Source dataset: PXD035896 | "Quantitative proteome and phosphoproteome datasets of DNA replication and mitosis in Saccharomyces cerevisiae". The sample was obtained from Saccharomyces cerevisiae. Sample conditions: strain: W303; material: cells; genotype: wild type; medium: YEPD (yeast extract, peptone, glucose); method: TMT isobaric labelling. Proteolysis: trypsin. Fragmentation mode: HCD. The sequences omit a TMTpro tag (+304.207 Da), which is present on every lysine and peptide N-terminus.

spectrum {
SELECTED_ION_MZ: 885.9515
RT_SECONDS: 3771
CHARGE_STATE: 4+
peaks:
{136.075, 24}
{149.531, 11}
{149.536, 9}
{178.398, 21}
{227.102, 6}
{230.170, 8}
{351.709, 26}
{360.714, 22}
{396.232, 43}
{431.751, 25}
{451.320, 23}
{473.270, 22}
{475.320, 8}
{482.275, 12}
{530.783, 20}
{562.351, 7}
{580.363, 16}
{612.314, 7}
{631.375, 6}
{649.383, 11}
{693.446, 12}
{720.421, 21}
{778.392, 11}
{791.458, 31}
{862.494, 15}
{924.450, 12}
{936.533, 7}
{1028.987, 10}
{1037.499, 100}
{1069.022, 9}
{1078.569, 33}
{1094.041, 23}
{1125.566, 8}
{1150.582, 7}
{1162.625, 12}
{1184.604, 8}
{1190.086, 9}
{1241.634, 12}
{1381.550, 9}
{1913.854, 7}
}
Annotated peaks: 451.32 [y1]; 580.36 [y2]; 693.45 [y3]; 936.53 [y5]; 1162.63 [y7]; 924.45 [y13^2+]; 1037.50 [y15^2+]; 1094.04 [y16^2+]; 1150.58 [y17^2+]; 475.32 [b2]; 562.35 [b3]; 649.38 [b4]; 720.42 [b5]; 791.46 [b6]; 862.49 [b7]; 1078.57 [b9]; 1241.63 [b10]; 1028.99 [y15-17^2+]; 631.38 [b4-18]; 227.10 [int PE]; 136.08 [imm(Y)]
Putative IDs:
1) AVSSAAATDYLLPESNGYLEPENELEK plus a sodium ion in place of a proton (+21.982 Da), site not determined | 90%
Source protein: U3 small nucleolar RNA-associated protein 7 (UTP7, P40055) | Protein positions: 56-82